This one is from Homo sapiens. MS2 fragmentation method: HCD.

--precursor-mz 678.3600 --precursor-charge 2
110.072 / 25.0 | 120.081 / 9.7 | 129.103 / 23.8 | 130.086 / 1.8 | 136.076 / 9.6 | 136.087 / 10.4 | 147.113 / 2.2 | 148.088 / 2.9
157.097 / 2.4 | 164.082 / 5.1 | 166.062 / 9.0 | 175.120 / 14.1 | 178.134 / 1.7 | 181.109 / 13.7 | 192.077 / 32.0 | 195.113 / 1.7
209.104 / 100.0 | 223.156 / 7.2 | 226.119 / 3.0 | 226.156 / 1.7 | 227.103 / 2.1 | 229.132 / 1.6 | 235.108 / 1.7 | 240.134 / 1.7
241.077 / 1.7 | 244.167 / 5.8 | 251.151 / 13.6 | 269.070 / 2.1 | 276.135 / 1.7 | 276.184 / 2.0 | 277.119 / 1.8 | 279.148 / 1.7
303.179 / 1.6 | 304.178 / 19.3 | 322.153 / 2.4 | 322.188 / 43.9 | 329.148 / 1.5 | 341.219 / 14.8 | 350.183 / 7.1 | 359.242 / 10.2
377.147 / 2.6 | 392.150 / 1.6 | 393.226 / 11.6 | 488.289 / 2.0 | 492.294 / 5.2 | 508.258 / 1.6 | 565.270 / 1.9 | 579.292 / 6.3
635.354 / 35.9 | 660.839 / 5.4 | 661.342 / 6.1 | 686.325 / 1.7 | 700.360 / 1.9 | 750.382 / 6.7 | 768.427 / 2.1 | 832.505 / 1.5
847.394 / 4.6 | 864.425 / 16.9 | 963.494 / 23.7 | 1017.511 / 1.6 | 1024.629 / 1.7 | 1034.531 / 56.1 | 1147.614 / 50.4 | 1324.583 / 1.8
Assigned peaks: 175.120 -> y1 +R, 359.242 -> y3 +LA, 488.289 -> y4 +E, 635.354 -> y5 +F, 750.382 -> y6 +D, 864.425 -> y7 +N, 963.494 -> y8 +V, 1034.531 -> y9 +A, 1147.614 -> y10 +L, 209.104 -> b2 +AH, 322.188 -> b3 +L, 393.226 -> b4 +A, 492.294 -> b5 +V, 229.132 -> y2-NH3, 847.394 -> y7-NH3, 1017.511 -> y9-NH3, 304.178 -> b3-H2O, 181.109 -> a2, 223.156 -> int. HL-CO, 251.151 -> int. HL, 277.119 -> int. FE, 329.148 -> int. VND, 377.147 -> int. NDF, 110.072 -> Imm-H, 120.081 -> Imm-F
Assignment: AHLAVNDFELAR
ID confidence: 99%
Not ruled out: n/a
PTMs: none | Chemical formula: C60H94N18O18 | Calculated mass: 1354.6993 Da | Mass error: +4.5 ppm | Matched intensity: 72% | Neutral mass: 1354.705 Da | Residues whose order the peaks leave open: A1-H2, L10-A11